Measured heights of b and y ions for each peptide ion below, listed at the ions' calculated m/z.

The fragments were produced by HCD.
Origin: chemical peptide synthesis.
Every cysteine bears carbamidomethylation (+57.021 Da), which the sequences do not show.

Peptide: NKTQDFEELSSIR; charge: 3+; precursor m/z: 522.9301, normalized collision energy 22
175.119	89	y1
231.637	20	y4 2+
243.145	95	b2
288.179	112	y5 2+
294.143	40	b5 2+
344.193	18	b3
352.701	30	y6 2+
367.677	70	b6 2+
375.235	210	y3
417.222	33	y7 2+
432.198	207	b7 2+
462.267	999	y4
472.251	56	b4
490.756	33	y8 2+
496.720	293	b8 2+
553.262	91	b9 2+
575.351	498	y5
587.278	247	b5
596.778	56	b10 2+
612.299	16	y10 2+
662.823	48	y11 2+
704.394	490	y6
726.870	24	y12 2+
734.347	158	b6
833.436	192	y7
863.389	196	b7
992.432	356	b8
1105.516	16	b9

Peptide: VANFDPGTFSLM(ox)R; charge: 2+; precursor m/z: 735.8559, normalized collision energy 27
171.113	71	b2
175.119	12	y1
285.156	200	b3
322.154	16	y2
432.224	58	b4
435.238	16	y3
462.734	111	y8 2+
520.247	32	y9 2+
522.270	50	y4
547.251	238	b5
593.782	6	y10 2+
644.304	4	b6
650.803	24	y11 2+
669.339	51	y5
686.322	24	y12 2+
701.325	6	b7
770.387	21	y6
802.373	17	b8
827.408	50	y7
924.461	999	y8
949.441	4	b9
1039.488	260	y9
1186.556	84	y10
1300.599	26	y11

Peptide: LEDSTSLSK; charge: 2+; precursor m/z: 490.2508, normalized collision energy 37
147.113	219	y1
234.145	967	y2
243.134	532	b2
311.674	6	y6 2+
347.229	448	y3
358.161	84	b3
434.261	503	y4
445.193	25	b4
535.309	234	y5
546.241	10	b5
622.341	456	y6
633.273	24	b6
737.368	999	y7
866.410	506	y8

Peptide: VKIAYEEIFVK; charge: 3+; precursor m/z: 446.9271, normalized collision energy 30
147.113	755	y1
197.128	143	y3 2+
228.171	231	b2
246.181	686	y2
253.670	34	y4 2+
341.255	43	b3
352.703	22	b6 2+
393.250	999	y3
412.292	184	b4
506.334	672	y4
575.355	232	b5
620.353	189	y10 2+
635.376	793	y5
704.398	140	b6
764.419	394	y6
833.440	166	b7
927.482	125	y7
946.524	25	b8
998.519	180	y8
1093.593	58	b9
1111.603	33	y9